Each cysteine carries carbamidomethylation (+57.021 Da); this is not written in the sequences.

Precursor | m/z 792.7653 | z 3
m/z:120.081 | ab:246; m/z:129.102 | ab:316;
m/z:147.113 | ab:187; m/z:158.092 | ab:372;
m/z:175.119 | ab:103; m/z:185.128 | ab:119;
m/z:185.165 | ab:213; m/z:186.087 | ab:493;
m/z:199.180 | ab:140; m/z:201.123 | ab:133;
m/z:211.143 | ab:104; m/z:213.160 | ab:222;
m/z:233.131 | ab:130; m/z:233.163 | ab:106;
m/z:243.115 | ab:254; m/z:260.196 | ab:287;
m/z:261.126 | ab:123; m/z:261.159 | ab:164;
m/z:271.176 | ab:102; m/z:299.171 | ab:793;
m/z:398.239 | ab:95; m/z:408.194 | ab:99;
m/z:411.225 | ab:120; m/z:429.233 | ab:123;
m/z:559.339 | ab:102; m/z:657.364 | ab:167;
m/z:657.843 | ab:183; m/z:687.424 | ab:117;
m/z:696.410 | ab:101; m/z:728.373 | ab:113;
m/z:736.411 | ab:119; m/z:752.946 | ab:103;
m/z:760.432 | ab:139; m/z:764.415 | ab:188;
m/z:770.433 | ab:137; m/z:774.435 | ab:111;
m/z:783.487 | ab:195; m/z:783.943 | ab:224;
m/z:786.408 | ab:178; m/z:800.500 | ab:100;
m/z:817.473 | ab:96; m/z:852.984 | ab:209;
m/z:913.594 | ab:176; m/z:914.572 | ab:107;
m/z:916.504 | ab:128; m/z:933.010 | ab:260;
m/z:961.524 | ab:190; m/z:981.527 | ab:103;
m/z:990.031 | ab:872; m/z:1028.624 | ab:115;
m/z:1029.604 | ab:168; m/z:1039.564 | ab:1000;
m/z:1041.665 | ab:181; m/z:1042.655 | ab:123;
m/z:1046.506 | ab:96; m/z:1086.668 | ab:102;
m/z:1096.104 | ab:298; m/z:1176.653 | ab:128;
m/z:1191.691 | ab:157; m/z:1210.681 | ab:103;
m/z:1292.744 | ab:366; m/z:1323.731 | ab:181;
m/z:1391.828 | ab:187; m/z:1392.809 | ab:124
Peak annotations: 147.113 (y1), 260.196 (y2), 559.339 (y5), 913.594 (y8), 1028.624 (y9), 1191.691 (y10), 1292.744 (y11), 1391.828 (y12), 696.410 (y12^2), 752.946 (y13^2), 817.473 (y14^2), 852.984 (y15^2), 933.010 (y16^2), 990.031 (y17^2), 1039.564 (y18^2), 1096.104 (y19^2), 186.087 (b2), 299.171 (b3), 398.239 (b4), 129.102 (y1-H2O), 783.487 (y7-NH3), 981.527 (y17-NH3^2), 158.092 (a2), 271.176 (a3), 185.128 (internal AI), 185.165 (internal IV-CO), 201.123 (internal VT), 213.160 (internal IV)
Suggested sequence: NAIVNCAELVTYDLIKDALLK
ID confidence: 99%
PTMs: only the fixed ones; Chemical formula: C106H178N26O33S; Theoretical neutral mass: 2375.2770 Da; Precursor error: -1.2 ppm; Matched intensity: 60%; Precursor neutral mass: 2375.274 Da; Residues whose order the peaks leave open: N1-A2, L14-K16, D17-L19

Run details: Experimental condition: run type: standard. Fragmentation was done with HCD. No biological sample was used; the peptides were synthesised.